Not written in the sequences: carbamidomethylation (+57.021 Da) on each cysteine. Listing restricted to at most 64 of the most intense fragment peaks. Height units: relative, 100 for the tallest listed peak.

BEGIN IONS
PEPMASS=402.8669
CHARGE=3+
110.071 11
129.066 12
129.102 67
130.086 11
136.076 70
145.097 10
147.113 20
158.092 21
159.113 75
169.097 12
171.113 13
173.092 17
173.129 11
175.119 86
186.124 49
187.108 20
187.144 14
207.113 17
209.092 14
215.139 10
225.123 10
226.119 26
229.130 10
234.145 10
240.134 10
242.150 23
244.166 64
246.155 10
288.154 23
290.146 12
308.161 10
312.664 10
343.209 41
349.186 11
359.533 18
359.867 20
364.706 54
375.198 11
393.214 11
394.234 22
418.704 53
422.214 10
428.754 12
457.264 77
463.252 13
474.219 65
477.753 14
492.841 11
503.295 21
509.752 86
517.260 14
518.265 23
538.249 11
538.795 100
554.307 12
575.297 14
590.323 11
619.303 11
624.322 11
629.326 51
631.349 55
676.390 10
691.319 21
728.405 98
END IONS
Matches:
1. LQEPDSGHPAR, 0.99
Calculated monoisotopic mass: 1205.5789 Da; Bond coverage: 6 of 10; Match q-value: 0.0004; Observed mass: 1205.579 Da; Residues the ladder does not order: L1-Q2, P4-D5, S6-H8
Marked peaks: 175.12 -> y1, 246.16 -> y2, 343.21 -> y3, 624.32 -> y6, 312.66 -> y6++, 418.70 -> y8++, 242.15 -> b2, 158.09 -> y1-NH3, 229.13 -> y2-NH3, 474.22 -> y9-H2O++, 538.25 -> y10-H2O++, 225.12 -> b2-NH3, 110.07 -> Imm-H

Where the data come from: The sample comes from Mytilus galloprovincialis. Sample conditions: material: digestive gland. The digest was prepared with trypsin. Note that the instrument was LTQ Orbitrap Velos.